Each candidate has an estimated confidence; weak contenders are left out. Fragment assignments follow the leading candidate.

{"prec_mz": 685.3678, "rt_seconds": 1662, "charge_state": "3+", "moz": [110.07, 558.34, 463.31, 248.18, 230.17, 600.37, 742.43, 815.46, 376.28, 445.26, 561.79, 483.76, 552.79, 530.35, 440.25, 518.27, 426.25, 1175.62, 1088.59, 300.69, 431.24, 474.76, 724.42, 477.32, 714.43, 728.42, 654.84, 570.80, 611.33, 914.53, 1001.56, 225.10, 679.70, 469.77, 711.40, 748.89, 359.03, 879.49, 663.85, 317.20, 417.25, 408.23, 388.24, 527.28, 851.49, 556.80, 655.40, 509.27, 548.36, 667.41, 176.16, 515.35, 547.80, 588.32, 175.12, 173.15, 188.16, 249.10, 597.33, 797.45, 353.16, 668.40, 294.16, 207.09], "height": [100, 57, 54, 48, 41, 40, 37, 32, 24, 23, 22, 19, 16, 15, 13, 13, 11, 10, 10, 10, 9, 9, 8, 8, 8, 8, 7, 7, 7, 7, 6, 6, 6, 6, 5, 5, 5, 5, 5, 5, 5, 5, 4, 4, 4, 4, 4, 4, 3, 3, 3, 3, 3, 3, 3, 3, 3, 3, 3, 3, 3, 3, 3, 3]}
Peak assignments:
* 376.28 = y(1)
* 463.31 = y(2)
* 600.37 = y(3)
* 300.69 = y(3)++
* 728.42 = y(4)
* 815.46 = y(5)
* 408.23 = y(5)++
* 914.53 = y(6)
* 1001.56 = y(7)
* 1088.59 = y(8)
* 1175.62 = y(9)
* 588.32 = y(9)++
* 748.89 = y(12)++
* 317.20 = b(1)
* 388.24 = b(2)
* 445.26 = b(3)
* 558.34 = b(4)
* 655.40 = b(5)
* 742.43 = b(6)
* 879.49 = b(7)
* 440.25 = b(7)++
* 483.76 = b(8)++
* 527.28 = b(9)++
* 570.80 = b(10)++
* 663.85 = b(12)++
* 711.40 = y(4)-NH3
* 797.45 = y(5)-H2O
* 724.42 = b(6)-H2O
* 431.24 = b(7)-H2O++
* 474.76 = b(8)-H2O++
* 518.27 = b(9)-H2O++
* 561.79 = b(10)-H2O++
* 611.33 = b(11)-H2O++
* 654.84 = b(12)-H2O++
* 530.35 = a(4)
* 714.43 = a(6)
* 851.49 = a(7)
* 679.70 = parent-NH3+++
* 207.09 = internal SH-H2O
* 225.10 = internal SH
* 353.16 = internal SQH
* 110.07 = imm H
* 230.17 = whole tag
Match: (+229.16)-SAGLPSHSSSVSQHSK(+229.16) [99%]
Formula: C81[13C]8H146N24[15N]2O29; Monoisotopic mass: 2053.0958 Da; Precursor mass error: -6.9 ppm; Intensity explained: 82%; Bond coverage: 15 of 15; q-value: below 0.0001; Precursor neutral mass: 2053.082 Da; Order not shown by the fragments: none

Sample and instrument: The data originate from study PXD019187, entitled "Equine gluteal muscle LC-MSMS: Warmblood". The sample analysed here came from Equus caballus. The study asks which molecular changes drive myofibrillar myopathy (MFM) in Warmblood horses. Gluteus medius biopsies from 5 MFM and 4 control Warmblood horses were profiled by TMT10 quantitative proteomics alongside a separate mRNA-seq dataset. Protease: trypsin. Instrument | Q Exactive HF.